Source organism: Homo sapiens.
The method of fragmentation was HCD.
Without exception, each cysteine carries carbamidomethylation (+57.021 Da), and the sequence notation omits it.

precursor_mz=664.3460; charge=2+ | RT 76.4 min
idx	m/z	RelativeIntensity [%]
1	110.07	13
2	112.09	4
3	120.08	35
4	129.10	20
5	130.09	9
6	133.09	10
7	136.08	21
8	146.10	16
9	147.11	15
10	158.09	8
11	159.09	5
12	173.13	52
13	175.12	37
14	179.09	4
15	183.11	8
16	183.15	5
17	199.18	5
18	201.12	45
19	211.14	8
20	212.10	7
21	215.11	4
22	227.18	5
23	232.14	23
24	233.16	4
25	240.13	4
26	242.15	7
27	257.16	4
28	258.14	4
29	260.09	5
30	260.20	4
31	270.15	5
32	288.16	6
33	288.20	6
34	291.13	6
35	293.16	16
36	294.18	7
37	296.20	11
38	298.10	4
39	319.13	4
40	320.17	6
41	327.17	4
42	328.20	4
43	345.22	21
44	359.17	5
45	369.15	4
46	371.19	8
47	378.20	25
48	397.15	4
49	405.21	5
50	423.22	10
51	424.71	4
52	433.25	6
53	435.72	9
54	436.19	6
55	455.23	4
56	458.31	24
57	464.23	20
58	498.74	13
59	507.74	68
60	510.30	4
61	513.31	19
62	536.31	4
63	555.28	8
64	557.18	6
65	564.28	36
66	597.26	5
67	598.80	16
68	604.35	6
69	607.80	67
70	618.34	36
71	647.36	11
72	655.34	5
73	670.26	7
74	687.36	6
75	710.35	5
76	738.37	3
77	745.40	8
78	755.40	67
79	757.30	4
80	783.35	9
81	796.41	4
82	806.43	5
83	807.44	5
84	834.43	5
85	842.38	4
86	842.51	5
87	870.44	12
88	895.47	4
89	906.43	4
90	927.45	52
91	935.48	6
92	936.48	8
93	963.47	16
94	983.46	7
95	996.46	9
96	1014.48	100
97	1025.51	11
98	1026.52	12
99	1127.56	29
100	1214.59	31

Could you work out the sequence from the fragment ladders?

For the precursor at m/z 664.3460 in charge state 2+, the neutral mass is 1326.677 Da.

Reading from the C-terminal end, the y series starts at water plus a proton (19.018):
y1 175.12: +156.10 = R
y2 232.14: +57.02 = G
y3 345.22: +113.08 = L/I
y4 458.31: +113.09 = L/I
y5 618.34: +160.03 = C(+57.02)
y6 755.40: +137.06 = H
y8 927.45: +172.05 = possibly D + G
y9 1014.48: +87.03 = S
y10 1127.56: +113.08 = L/I
y11 1214.59: +87.03 = S
Between the last y ion and the whole peptide (MH+): 113.09 = L/I

The b series goes from the N-terminus, and its starting value is a proton (1.007):
b2 201.12: +200.11 = possibly L/I + S, or T + V
b? 710.35: +509.23 = an unread stretch
b? 983.46: +273.11 = possibly C(+57.02) + L/I, or S + W
The gap from the last b ion to the whole peptide (MH+, less water) is 326.21, which corresponds to an unread stretch

From these steps alone: LSLS<172.05>HCLLGR. L is written for L/I.

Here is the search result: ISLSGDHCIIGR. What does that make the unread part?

172.05 Da is GD, whose residues add up to 172.048.
Calculated mass 1326.671 Da; observed 1326.677 Da.

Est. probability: 99%
Labelled peaks:
- 110.07: imm(H)
- 112.09: imm(R-NH3)
- 158.09: y1-NH3
- 173.13: a2
- 175.12: y1
- 183.11: b2-H2O
- 199.18: int(II-CO)
- 201.12: b2
- 215.11: y2-NH3
- 227.18: int(II)
- 232.14: y2
- 240.13: int(LSG-H2O)
- 258.14: int(LSG)
- 260.09: int(SGD)
- 270.15: int(SLS-H2O)
- 288.16: int(SLS)
- 296.20: b3-H2O
- 298.10: int(HC)
- 328.20: y3-NH3
- 345.22: y3
- 378.20: y6++
- 397.15: int(SGDH)
- 435.72: y7++
- 455.23: y8-H2O++
- 458.31: y4
- 464.23: y8++
- 498.74: y9-H2O++
- 507.74: y9++
- 555.28: b6-H2O
- 564.28: y10++
- 598.80: y11-H2O++
- 607.80: y11++
- 618.34: y5
- 655.34: prec-H2O++
- 710.35: b7
- 738.37: y6-NH3
- 755.40: y6
- 927.45: y8
- 983.46: b9
- 996.46: y9-H2O
- 1014.48: y9
- 1127.56: y10
- 1214.59: y11